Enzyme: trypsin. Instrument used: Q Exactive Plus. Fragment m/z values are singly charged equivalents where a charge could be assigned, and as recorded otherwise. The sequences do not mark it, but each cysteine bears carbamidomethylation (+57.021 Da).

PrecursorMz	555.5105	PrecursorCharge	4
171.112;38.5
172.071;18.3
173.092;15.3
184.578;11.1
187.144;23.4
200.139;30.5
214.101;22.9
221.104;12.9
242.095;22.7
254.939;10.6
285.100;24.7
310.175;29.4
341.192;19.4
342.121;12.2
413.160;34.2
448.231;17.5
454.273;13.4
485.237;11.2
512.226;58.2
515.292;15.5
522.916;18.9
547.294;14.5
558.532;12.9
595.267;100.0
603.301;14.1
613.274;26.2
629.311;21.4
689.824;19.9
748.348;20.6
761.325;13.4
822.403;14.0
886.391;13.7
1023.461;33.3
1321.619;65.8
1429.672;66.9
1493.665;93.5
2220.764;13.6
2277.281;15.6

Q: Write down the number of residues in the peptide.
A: Number of residues: 21.

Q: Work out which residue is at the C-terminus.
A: Lysine (K)

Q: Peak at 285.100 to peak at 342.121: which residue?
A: A gap of 57.021 fits glycine (G), residue mass 57.021.

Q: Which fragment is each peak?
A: 171.112 AV internal; 221.104 b2-CH4SO; 285.100 b2; 310.175 y2; 342.121 b3; 413.160 b4; 448.231 b5-CH4SO; 512.226 b5; 595.267 b6-H2O; 613.274 b6; 886.391 y7; 1023.461 y8; 1321.619 y12; 1429.672 y14-CH4SO; 1493.665 y14

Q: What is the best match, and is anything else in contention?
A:
- M[+15.9949]HGAVTLGDGGALHDVTNM[+15.9949]YK (high, 98%)

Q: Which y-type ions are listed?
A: y2, y7, y8, y12 and y14.

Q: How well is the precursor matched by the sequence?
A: The calculated value is m/z 555.5109, and the resulting error is -0.8 ppm.

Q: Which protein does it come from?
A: Aminopeptidase (SAMN05444388_101787, A0A1M6Q3V5), residues 109 to 129.